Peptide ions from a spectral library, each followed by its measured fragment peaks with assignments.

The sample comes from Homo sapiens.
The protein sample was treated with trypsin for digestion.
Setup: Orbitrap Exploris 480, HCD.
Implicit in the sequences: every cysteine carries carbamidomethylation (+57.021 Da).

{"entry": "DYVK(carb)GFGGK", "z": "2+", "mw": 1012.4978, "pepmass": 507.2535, "msms": [[120.080,0.177,"imm. F"],[127.086,0.087],[129.101,0.237,"y1-H2O"],[130.086,0.118,"y1-NH3"],[136.075,0.250,"imm. Y"],[147.112,0.231,"y1"],[158.091,0.164],[171.112,0.072],[173.128,0.126],[175.118,0.129],[186.086,0.157],[196.143,0.303],[198.086,0.057],[199.107,0.060],[201.122,0.095],[204.133,0.081,"y2"],[224.138,0.201],[251.101,1.000,"a2"],[257.123,0.114],[261.155,0.124,"y3"],[279.096,0.446,"b2"],[310.174,0.061],[313.112,0.124],[328.159,0.061],[367.195,0.267],[368.204,0.078],[378.165,0.076,"b3"],[406.715,0.659],[408.225,0.079,"y4"],[428.241,0.089],[432.190,0.082],[460.181,0.091],[465.243,0.517,"y5"],[466.259,0.259],[485.750,0.145],[486.268,0.079],[498.248,0.351,"precursor-H2O^2+"],[499.307,0.069],[530.237,0.056],[537.300,0.214],[548.286,0.127],[574.328,0.218],[593.337,0.313],[614.322,0.165],[619.316,0.368,"y6-NH3"],[636.343,0.203,"y6"],[646.329,0.058],[663.309,0.102],[684.368,0.093],[686.318,0.086],[687.419,0.180],[692.407,0.173],[715.370,0.269],[718.385,0.323,"y7-NH3"],[727.310,0.065],[735.409,0.229,"y7"],[758.447,0.330],[774.351,0.066],[791.366,0.409],[798.410,0.087],[812.421,0.346],[829.487,0.303],[885.434,0.075],[910.502,0.067]]}
Est. probability: 90%

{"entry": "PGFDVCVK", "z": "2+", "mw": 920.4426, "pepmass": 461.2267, "msms": [[110.070,0.031],[120.080,0.244,"imm. F"],[127.086,0.143,"a2"],[129.102,0.108,"y1-H2O"],[130.085,0.078,"y1-NH3"],[133.042,0.066,"imm. C(cam)"],[136.075,0.059],[147.112,0.156,"y1"],[155.081,0.323,"b2"],[169.133,0.019],[175.119,0.033],[196.143,0.037],[197.127,0.034],[201.121,0.051],[214.154,0.023],[224.138,0.025],[227.665,0.020],[232.111,0.020,"VC-CO internal"],[233.162,0.036],[246.179,0.073,"y2"],[260.104,0.041,"VC internal"],[263.100,0.019,"FD internal"],[268.162,0.020],[288.201,0.153],[302.147,0.053,"b3"],[320.121,0.061,"GFD internal"],[343.168,0.023],[362.169,0.018,"FDV internal"],[371.169,0.018],[375.131,0.029,"DVC internal"],[391.193,0.031],[403.225,0.036],[406.210,0.189,"y3"],[417.174,0.183,"b4"],[419.188,0.041,"GFDV internal"],[422.237,0.021],[431.190,0.020],[451.752,0.039],[469.171,0.023],[480.149,0.020],[488.240,0.026],[494.205,0.024],[505.279,0.213,"y4"],[516.240,0.053,"b5"],[522.196,0.022,"FDVC internal"],[533.269,0.032],[551.223,0.023],[566.294,0.078],[578.299,0.018],[579.216,0.053],[615.307,0.037],[620.305,0.214,"y5"],[621.299,0.048],[648.270,0.020],[660.336,0.020],[676.271,0.063,"b6"],[678.277,0.032],[679.373,0.059],[747.351,0.019],[767.371,0.320,"y6"],[773.338,0.017],[824.392,1.000,"y7"],[825.200,0.029],[826.383,0.022]]}
Est. probability: 99%